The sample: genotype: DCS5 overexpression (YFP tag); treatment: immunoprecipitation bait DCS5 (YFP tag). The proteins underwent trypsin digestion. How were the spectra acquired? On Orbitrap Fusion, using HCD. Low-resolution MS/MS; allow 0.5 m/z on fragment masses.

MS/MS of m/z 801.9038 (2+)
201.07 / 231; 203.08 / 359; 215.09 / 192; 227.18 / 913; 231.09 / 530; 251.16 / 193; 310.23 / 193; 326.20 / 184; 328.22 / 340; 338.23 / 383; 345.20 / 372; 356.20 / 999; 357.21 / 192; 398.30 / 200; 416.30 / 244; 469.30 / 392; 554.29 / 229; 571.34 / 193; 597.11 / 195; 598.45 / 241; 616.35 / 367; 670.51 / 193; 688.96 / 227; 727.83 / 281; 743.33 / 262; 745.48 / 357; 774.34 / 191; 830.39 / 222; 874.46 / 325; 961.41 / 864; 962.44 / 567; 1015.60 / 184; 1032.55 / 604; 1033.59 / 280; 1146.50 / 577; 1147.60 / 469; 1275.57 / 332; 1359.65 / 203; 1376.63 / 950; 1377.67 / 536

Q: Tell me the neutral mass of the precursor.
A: Take the m/z, subtract 1.00728, multiply what remains by 2, and you get 1601.793 Da.

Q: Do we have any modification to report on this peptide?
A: Modifications to report: none.

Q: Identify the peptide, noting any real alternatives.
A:
- LITENASEEFLHSL, 99%

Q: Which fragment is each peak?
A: y3 356.20 | y12 1376.63 | b2 227.18 | y8 961.41 | y9 1032.55 | y10 1146.50 | y8 isotope 962.44 | y12 isotope 1377.67 | y10 isotope 1147.60 | y4 469.30 | y3-18 338.23 | y5 616.35 | y6 or y13(2+) 745.48 | b3 328.22 | y11 1275.57 | y7 874.46 | y9 isotope 1033.59 | y2-18 201.07 | b5-17 554.29 | y12(2+) 688.96 | a8 830.39 | y12-17 1359.65 | b3-18 310.23 | b5 571.34 | y3 isotope 357.21

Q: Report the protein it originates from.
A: Methionine S-methyltransferase (MMT1, Q9LTB2), residues 221 to 234; it is shared, with other genes numbering 2.

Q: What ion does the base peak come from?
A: At m/z 356.20 the ion is y3, which denotes the last 3 residues (HSL), charge 1+.

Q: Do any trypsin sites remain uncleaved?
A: Zero.